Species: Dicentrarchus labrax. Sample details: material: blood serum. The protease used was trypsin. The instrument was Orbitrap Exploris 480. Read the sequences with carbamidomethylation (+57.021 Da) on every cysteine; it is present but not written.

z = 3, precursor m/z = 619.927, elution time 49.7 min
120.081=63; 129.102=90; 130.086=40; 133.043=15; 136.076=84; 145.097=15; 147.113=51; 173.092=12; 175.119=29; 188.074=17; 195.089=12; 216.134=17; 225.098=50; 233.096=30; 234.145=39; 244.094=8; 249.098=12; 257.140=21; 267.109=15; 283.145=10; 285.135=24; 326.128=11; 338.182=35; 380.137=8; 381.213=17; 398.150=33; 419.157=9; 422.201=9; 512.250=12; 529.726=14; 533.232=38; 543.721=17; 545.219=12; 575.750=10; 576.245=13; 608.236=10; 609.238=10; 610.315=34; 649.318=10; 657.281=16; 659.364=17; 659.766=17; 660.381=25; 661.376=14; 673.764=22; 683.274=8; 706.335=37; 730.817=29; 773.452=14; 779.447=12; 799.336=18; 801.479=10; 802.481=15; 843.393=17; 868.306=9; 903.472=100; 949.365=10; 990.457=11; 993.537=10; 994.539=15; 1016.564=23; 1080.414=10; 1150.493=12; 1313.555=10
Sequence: MEHFYCFHGHMFSK - 99%
Mods: only the fixed ones
Monoisotopic mass: 1856.7585 Da
Matched intensity: 59%
Bond coverage: 13 of 13
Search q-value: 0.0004
Neutral mass: 1856.759 Da
Peptide ends: one end was not made by the enzyme
Interpreted peaks:
120.081	immonium F
129.102	y1-18
130.086	y1-17
133.043	immonium C(cam)
136.076	immonium Y
147.113	y1
195.089	int. HG
216.134	y2-18
233.096	a2
234.145	y2
249.098	int. EH-18
257.140	int. HF-28
267.109	int. EH
285.135	int. HF
326.128	int. GHM
380.137	b3-18
381.213	y3
398.150	b3
422.201	y7(2+)
512.250	y4
533.232	y12(3+)
545.219	b4
575.750	y9(2+)
576.245	y13(3+)
649.318	y5
657.281	y10(2+)
673.764	b10(2+)
706.335	y6
730.817	y11(2+)
843.393	y7
868.306	b6
990.457	y8
1150.493	y9
1313.555	y10